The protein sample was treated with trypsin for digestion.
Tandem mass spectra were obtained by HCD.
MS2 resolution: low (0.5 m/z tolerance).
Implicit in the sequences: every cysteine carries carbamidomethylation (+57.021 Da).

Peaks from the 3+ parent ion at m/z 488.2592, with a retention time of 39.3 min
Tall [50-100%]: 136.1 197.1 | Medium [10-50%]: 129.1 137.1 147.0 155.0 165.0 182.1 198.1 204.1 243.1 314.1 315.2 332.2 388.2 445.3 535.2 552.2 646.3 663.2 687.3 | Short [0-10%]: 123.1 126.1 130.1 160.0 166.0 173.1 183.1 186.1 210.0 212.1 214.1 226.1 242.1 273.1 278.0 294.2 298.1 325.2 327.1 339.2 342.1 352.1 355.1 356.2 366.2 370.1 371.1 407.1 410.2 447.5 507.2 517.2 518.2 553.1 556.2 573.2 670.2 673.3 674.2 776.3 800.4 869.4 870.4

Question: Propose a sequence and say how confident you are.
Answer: KGSDFQLNQLQGK
Posterior probability: 0.99

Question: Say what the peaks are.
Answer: 129.1 (y1-H2O+) | 147.0 (y1+) | 204.1 (y2+) | 273.1 (b3+) | 314.1 (y3-H2O+) | 315.2 (y3-NH3+) | 332.2 (y3+ or b6++) | 370.1 (b4-H2O+) | 388.2 (b4+) | 445.3 (y4+) | 507.2 (a5+) | 517.2 (b5-H2O+) | 535.2 (b5+) | 556.2 (y5-NH3+) | 573.2 (y5+) | 663.2 (b6+) | 687.3 (y6+) | 776.3 (b7+) | 800.4 (y7+)

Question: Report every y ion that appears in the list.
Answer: y1, y2, y4, y5, y6 and y7.

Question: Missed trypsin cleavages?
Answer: Yes; the enzyme missed 1, after K1.

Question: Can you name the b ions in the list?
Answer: b3, b4, b5, b6 and b7.

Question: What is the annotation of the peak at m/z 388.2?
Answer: The identity of the m/z 388.2 peak is b4+: the first 4 residues (KGSD), charge 1+.